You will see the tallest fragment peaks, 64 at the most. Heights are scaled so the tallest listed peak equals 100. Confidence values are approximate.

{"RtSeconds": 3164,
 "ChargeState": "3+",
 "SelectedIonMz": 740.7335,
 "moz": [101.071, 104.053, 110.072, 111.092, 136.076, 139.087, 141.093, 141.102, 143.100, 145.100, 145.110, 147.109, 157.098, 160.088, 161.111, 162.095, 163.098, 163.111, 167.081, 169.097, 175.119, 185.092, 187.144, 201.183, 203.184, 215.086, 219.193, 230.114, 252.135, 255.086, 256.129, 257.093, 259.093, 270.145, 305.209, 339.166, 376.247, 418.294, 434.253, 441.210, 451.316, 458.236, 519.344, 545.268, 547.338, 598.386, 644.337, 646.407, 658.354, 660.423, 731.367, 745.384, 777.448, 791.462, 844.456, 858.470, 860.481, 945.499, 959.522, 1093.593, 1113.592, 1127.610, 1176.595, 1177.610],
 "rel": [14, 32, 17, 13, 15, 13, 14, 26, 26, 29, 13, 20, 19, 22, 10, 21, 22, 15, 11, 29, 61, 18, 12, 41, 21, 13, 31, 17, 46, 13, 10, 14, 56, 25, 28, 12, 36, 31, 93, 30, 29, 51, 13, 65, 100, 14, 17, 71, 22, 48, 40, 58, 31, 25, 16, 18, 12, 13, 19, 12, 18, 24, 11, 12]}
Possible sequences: {"[+304.2054]-EIVMTQSPATLSLSPGER": "almost certain, 99%"}
Mods: an iTRAQ 8-plex tag on the N-terminus; Chemical formula: C88[13C]7H162N25[15N]O32S; Precursor mass error: +0.6 ppm; Intensity explained: 54%; Source protein: Immunoglobulin kappa variable 3D-7 (IGKV3D-7, A0A0C4DH55); Protein positions: 24-41; Measured neutral mass: 2219.179 Da; Peptide ends: one end was not made by the enzyme; Order not shown by the fragments: T5-S7, P8-A9, P15-E17
Assigned peaks: 175.119 (y1), 458.236 (y4), 545.268 (y5), 658.354 (y6), 745.384 (y7), 858.470 (y8), 959.522 (y9), 1127.610 (y11), 434.253 (b1), 547.338 (b2), 646.407 (b3), 777.448 (b4), 1093.593 (b7), 441.210 (y4-NH3), 860.481 (b5-H2O), 519.344 (a2), 141.102 (internal PA-CO), 157.098 (internal SP-CO), 167.081 (internal SP-H2O), 169.097 (internal PA), 185.092 (internal SP), 230.114 (internal TQ), 252.135 (internal PAT-H2O), 256.129 (internal SPA), 270.145 (internal PAT), 101.071 (Imm-Q), 104.053 (Imm-M)

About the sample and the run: Biological source: Homo sapiens. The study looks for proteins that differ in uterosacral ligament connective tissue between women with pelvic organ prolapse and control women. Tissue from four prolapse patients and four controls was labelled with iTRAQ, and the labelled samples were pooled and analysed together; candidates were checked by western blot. Recorded for this sample: material: uterosacral ligament connective tissue. Protease for the digest: trypsin. Acquisition was done on Q Exactive.